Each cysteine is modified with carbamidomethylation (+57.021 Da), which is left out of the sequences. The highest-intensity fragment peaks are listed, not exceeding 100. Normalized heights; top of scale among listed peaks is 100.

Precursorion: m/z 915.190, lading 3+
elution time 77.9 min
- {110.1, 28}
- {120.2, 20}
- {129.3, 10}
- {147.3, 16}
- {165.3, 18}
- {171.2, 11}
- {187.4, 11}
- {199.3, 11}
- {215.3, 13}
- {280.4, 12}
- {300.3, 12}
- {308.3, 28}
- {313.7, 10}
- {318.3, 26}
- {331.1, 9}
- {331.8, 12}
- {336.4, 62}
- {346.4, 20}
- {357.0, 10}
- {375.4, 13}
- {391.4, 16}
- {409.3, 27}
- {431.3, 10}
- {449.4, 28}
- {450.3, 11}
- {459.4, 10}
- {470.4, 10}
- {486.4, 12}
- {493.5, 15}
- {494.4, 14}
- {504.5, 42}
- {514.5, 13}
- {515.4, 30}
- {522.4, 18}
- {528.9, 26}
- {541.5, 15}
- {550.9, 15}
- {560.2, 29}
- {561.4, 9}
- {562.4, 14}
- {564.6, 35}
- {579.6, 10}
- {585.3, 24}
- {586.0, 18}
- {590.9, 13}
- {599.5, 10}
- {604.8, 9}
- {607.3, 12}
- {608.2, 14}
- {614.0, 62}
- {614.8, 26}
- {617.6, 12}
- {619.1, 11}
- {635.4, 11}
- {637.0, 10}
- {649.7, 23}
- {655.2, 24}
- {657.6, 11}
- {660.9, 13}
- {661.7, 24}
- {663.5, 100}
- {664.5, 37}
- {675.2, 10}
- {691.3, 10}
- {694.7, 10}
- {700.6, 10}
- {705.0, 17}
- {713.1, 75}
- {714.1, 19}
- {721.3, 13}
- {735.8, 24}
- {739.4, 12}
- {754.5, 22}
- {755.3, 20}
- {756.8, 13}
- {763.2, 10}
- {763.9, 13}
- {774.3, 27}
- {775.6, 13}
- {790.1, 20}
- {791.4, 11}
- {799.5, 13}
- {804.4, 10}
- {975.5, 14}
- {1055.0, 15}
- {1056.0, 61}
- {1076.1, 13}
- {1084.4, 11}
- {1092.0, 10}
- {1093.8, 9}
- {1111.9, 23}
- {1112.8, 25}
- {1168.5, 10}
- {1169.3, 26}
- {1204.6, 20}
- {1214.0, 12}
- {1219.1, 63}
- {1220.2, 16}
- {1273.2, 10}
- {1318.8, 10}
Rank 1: VVHLLNDQHLGVVTAATSLITTLAQK picked at isotope +1 - leaning
Fragment matches: immonium H 110.1, y_1 147.3, a_2 171.2, b_2 199.3, a_3 308.3, b_3-H2O 318.3, b_3 336.4, y_3 346.4, b_4-H2O 431.3, b_4 449.4, b_4 isotope 450.3, y_4 459.4, b_9 2+ 528.9, y_5 560.2, y_5 isotope 561.4, b_5 562.4, b_10 2+ 585.3, b_11 2+ 614.0, b_12 2+ 663.5, b_13 2+ 713.1, y_7 or b_7-NH3 774.3, b_7 791.4, y_13 1318.8

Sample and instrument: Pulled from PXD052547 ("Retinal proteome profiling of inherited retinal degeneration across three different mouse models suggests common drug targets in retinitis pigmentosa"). The sample analysed here came from Mus musculus. The study profiles the retinal proteome of three inherited retinal degeneration mouse models (rd10, RhoP23H/WT and Rpe65 knockout) against age- and sex-matched wild-type mice to find shared disease pathways and drug targets in retinitis pigmentosa. Cohorts were raised at two institutions and measured in three facilities with data-dependent or data-independent acquisition. The runs here are P23H heterozygous retinas from one data-dependent acquisition cohort. Sample details: material: retina; genotype: RhoP23H/WT heterozygous; health: retinitis pigmentosa model (autosomal dominant). Proteins were proteolysed with trypsin. Tandem mass spectra were obtained on Orbitrap Fusion Lumos by means of HCD fragmentation. Fragment masses are of low resolution, good to about 0.5 m/z.